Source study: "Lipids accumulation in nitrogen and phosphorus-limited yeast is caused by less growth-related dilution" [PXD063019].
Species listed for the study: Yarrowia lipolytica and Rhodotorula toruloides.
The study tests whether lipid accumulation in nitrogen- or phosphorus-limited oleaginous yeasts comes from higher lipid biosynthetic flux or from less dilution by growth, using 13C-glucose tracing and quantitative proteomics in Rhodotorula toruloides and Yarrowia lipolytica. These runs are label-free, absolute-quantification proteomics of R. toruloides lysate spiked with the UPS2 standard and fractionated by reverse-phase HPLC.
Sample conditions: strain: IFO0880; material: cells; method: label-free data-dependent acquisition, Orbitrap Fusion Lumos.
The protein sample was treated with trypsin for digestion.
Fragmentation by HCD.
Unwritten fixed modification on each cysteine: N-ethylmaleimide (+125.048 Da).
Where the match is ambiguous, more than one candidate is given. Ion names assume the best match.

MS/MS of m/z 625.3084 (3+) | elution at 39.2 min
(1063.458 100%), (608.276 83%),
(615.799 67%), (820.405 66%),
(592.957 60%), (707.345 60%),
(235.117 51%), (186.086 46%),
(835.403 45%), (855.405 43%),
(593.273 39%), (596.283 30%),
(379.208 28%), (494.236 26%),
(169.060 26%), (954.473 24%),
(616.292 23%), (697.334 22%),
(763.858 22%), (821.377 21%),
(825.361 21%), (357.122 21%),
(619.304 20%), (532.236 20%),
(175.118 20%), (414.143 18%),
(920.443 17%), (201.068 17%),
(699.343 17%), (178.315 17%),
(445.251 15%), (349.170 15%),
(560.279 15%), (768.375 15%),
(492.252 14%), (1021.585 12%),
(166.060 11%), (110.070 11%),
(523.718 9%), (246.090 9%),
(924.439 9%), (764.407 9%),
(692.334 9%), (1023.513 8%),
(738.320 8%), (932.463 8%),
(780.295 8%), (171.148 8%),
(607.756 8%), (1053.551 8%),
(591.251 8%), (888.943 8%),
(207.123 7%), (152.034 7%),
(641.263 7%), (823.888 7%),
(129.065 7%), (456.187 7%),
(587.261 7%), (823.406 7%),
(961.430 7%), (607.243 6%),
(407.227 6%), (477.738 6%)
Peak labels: immonium H at 110.070; y1 at 175.118; a2 at 207.123; b2 at 235.117; y6 2+ at 349.170; y4 at 445.251; y9 2+ at 477.738; y5 at 560.279; y17 3+ at 592.957; p-H2O 3+ at 619.304; b7 at 692.334; y6 at 697.334; y14 2+ at 699.343; y15 2+ at 763.858; y7 at 768.375; y16 2+ at 820.405; b8 at 821.377; y8 at 855.405; y17 2+ at 888.943; b9 at 920.443; y9 at 954.473; y10 at 1053.551
Plausible peptides:
1) PHLESGAEVVSAHDGVNR	99%
Chemical formula: C78H124N26O28; Monoisotopic mass: 1872.9078 Da; Error: -2.4 ppm; Bonds covered: 13 of 17; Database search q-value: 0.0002